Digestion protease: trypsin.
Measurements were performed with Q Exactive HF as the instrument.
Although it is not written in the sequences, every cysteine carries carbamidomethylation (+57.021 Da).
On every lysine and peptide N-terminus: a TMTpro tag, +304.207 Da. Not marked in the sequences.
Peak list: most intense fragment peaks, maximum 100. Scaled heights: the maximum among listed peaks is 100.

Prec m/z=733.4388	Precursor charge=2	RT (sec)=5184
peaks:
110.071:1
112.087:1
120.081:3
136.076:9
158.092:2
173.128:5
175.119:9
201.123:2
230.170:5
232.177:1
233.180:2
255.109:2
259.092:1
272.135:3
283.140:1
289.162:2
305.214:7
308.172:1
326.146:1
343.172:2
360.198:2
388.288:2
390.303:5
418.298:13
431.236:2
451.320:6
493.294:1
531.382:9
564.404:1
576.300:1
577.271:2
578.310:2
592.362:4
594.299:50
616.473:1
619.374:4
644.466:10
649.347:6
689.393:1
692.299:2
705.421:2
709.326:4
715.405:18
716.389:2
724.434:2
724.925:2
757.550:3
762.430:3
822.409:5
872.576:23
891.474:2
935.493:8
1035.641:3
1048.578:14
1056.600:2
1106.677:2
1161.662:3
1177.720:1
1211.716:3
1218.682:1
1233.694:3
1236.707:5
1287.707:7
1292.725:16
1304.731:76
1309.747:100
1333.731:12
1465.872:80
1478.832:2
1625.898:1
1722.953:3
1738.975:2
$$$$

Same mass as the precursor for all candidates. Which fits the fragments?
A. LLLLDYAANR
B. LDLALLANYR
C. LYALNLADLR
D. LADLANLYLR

(A)
Tally of matched b and y ions: 17 for A, 3 for B, 3 for C and 3 for D.

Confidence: 99%
Peaks accounted for:
| m/z | ion |
|---|---|
| 1465.872 | precursor |
| 594.299 | y5 |
| 872.576 | b5 |
| 1048.578 | y9 |
| 418.298 | b1 |
| 644.466 | b3 |
| 175.119 | y1 |
| 531.382 | b2 |
| 136.076 | imm. Y |
| 935.493 | y8 |
| 305.214 | tag ion |
| 822.409 | y7 |
| 390.303 | a1 |
| 709.326 | y6 |
| 1035.641 | b6 |
| 272.135 | y2-17 |
| 757.550 | b4 |
| 1106.677 | b7 |
| 577.271 | y5-17 |
| 724.434 | precursor-18^2 |
| 158.092 | y1-17 |
| 431.236 | y4 |
| 343.172 | y3-17 |
| 692.299 | y6-17 |
| 360.198 | y3 |
| 724.925 | precursor-17^2 |
| 289.162 | y2 |
| 112.087 | imm. R-17 |
| 1177.720 | b8 |
| 616.473 | a3 |